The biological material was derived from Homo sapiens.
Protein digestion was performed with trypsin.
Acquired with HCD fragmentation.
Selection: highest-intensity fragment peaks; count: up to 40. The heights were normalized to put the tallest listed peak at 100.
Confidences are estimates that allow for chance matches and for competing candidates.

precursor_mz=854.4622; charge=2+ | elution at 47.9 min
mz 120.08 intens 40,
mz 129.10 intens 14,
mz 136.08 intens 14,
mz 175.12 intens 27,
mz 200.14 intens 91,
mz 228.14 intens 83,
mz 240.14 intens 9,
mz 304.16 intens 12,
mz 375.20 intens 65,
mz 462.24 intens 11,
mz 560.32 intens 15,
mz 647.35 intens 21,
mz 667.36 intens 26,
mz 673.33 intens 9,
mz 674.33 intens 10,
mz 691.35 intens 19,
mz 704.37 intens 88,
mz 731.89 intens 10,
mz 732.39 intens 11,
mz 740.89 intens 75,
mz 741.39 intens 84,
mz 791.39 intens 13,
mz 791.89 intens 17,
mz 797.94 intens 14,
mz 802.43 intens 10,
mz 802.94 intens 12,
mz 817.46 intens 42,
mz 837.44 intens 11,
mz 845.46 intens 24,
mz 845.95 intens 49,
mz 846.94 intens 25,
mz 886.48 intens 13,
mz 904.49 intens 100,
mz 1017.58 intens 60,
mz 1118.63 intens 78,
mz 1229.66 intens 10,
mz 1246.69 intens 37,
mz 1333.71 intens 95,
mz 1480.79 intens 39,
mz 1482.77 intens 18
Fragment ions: 120.08 is imm. F, 175.12 is y1, 200.14 is a2, 228.14 is b2, 304.16 is y2, 375.20 is b3, 462.24 is b4, 560.32 is y4, 647.35 is y5, 667.36 is y12^2, 673.33 is b6-H2O, 691.35 is b6, 704.37 is y6, 731.89 is y13-H2O^2, 732.39 is y13-H2O^2 13C, 740.89 is y13^2, 741.39 is y13^2 13C, 817.46 is y7, 845.46 is p-H2O^2, 845.95 is p-NH3^2, 886.48 is y8-H2O, 904.49 is y8, 1017.58 is y9, 1118.63 is y10, 1229.66 is y11-NH3, 1246.69 is y11, 1333.71 is y12, 1480.79 is y13
Suggested sequence: NLFSQTLSLGSQKER (confidence 99%)
Modifications: none
Elemental formula: C73H122N22O25
Mass error: +8.6 ppm
Intensity explained: 88%
From protein: NAD-dependent protein deacetylase sirtuin-2 (SIRT2, Q8IXJ6)
Protein's organism: Homo sapiens
Observed mass: 1706.910 Da